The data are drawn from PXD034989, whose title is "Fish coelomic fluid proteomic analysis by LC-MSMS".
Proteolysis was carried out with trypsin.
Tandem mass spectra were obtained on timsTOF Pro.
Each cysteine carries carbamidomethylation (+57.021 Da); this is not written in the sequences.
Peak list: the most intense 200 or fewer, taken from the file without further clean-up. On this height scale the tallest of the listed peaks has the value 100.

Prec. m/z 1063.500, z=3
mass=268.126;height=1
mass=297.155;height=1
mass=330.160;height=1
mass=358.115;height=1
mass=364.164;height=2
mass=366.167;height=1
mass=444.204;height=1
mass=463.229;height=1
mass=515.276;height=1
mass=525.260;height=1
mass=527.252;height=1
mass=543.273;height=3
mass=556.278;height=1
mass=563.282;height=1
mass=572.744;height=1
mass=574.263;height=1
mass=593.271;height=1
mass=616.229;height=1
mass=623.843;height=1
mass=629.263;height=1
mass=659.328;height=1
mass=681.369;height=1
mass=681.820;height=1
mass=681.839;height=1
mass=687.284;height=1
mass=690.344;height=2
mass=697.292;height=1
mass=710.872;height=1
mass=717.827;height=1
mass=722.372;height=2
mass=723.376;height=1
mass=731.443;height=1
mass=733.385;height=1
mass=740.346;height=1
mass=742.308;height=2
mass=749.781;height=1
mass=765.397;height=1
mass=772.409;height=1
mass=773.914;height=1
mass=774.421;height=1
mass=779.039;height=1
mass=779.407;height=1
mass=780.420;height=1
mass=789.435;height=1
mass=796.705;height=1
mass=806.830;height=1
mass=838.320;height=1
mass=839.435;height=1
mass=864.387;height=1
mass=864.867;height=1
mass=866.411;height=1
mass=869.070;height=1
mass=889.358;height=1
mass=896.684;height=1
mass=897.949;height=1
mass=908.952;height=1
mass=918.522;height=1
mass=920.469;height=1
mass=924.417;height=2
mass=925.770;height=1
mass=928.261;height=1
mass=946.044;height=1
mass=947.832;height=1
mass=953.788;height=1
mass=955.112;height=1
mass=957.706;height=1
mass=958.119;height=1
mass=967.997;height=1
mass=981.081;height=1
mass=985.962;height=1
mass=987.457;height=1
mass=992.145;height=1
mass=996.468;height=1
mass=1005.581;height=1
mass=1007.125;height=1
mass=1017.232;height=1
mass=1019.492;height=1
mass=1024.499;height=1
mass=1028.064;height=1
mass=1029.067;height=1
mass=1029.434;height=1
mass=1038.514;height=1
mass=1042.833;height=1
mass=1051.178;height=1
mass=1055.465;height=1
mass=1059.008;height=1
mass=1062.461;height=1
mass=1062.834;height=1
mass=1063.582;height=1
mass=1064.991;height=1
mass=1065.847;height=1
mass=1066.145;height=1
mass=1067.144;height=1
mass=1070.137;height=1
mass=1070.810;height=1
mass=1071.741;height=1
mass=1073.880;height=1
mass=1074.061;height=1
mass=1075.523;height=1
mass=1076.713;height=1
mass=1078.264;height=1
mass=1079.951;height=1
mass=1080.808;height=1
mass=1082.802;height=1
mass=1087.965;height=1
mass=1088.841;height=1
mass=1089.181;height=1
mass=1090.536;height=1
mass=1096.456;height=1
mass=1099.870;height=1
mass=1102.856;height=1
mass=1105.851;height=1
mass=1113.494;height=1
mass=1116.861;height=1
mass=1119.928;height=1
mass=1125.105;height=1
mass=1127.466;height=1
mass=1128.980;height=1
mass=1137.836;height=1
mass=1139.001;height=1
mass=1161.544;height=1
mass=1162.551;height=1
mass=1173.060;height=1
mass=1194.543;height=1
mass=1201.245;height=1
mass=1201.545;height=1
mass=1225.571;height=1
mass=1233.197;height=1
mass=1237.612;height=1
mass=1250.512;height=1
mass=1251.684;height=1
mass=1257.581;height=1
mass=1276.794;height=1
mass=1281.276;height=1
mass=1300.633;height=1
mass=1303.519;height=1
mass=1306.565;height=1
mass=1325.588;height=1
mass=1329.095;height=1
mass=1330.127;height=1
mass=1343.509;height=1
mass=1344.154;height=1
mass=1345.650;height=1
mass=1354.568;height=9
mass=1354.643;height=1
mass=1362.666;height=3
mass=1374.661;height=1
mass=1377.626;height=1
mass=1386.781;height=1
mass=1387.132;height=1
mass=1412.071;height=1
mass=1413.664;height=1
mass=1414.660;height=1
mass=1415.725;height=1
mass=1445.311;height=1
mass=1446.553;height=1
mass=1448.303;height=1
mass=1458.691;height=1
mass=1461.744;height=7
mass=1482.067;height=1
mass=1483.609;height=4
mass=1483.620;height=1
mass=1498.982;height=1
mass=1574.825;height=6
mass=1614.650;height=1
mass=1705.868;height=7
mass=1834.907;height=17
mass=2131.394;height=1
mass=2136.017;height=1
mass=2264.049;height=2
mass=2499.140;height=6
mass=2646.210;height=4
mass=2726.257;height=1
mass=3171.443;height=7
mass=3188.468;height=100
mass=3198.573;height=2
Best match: DTINVFPHISHTVIMEPDSMGQFEVGCK
Estimated probability: 45%
Other candidates: DTINVFPHISHTVLMEPDSMGQFEVGCK (45%)
Observed mass: 3187.478 Da
Peaks accounted for (best match):
330.160	b3+
364.164	y3+
444.204	b4+
463.229	y4+
515.276	a5+
525.260	b5-H2O+
543.273	b5+
574.263	y5-H2O+
629.263	y11++
681.839	b12++
690.344	b6+
722.372	b13-H2O++
742.308	y13++
779.407	b14-NH3++
908.952	b16-H2O++
924.417	y8+
1055.465	y9+
1059.008	b19-NH3++
1161.544	b21++
1201.545	y21++
1225.571	b22++
1345.650	b12-NH3+
1354.568	y12+
1362.666	b12+
1461.744	b13+
1483.609	y13+
1574.825	b14+
1614.650	y14+
1705.868	b15+
1834.907	b16+
2499.140	y22+
2646.210	y23+
2726.257	b24+
3188.468	parent+